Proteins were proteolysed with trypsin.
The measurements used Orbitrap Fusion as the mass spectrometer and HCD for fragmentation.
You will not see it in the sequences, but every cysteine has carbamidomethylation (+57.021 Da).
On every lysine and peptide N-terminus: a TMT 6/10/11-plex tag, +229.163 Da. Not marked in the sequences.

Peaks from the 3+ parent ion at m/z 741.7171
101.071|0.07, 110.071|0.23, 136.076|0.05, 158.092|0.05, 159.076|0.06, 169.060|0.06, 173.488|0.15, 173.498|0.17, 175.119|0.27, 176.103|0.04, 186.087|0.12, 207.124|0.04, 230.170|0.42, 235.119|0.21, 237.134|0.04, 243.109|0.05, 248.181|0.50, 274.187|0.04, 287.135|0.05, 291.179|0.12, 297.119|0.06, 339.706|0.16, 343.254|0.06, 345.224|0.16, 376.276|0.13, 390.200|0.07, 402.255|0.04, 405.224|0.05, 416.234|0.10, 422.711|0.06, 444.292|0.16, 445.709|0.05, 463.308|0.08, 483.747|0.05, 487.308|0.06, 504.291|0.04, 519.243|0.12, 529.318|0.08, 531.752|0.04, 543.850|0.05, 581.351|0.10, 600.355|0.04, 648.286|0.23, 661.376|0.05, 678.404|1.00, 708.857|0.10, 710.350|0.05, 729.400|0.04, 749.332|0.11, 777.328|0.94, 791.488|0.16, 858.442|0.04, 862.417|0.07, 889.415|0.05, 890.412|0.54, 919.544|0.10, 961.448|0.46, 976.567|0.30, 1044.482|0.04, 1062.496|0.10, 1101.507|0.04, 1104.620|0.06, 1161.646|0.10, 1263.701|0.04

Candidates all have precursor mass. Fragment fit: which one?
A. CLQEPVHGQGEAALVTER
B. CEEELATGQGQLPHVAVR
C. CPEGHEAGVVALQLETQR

Select B (CEEELATGQGQLPHVAVR). For the b and y ions, the match counts are 2 for A, 20 for B and 2 for C.

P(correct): 99%
Labelled peaks:
| m/z | ion |
|---|---|
| 101.071 | imm Q |
| 110.071 | imm H |
| 158.092 | y1-17 |
| 159.076 | internal TG |
| 175.119 | y1 |
| 186.087 | internal GQ |
| 207.124 | internal PH-28 |
| 230.170 | intact tag |
| 235.119 | internal PH |
| 237.134 | internal HV |
| 243.109 | internal GQG |
| 274.187 | y2 |
| 287.135 | internal TGQ |
| 291.179 | y5(2+) |
| 339.706 | y6(2+) |
| 345.224 | y3 |
| 390.200 | b1 |
| 405.224 | internal PHVA |
| 444.292 | y4 |
| 504.291 | internal PHVAV |
| 519.243 | b2 |
| 581.351 | y5 |
| 648.286 | b3 |
| 661.376 | y6-17 |
| 678.404 | y6 |
| 749.332 | a4 |
| 777.328 | b4 |
| 791.488 | y7 |
| 862.417 | a5 |
| 890.412 | b5 |
| 919.544 | y8 |
| 961.448 | b6 |
| 976.567 | y9 |
| 1044.482 | b7-18 |
| 1062.496 | b7 |
| 1101.507 | b8-18 |
| 1104.620 | y10 |
| 1161.646 | y11 |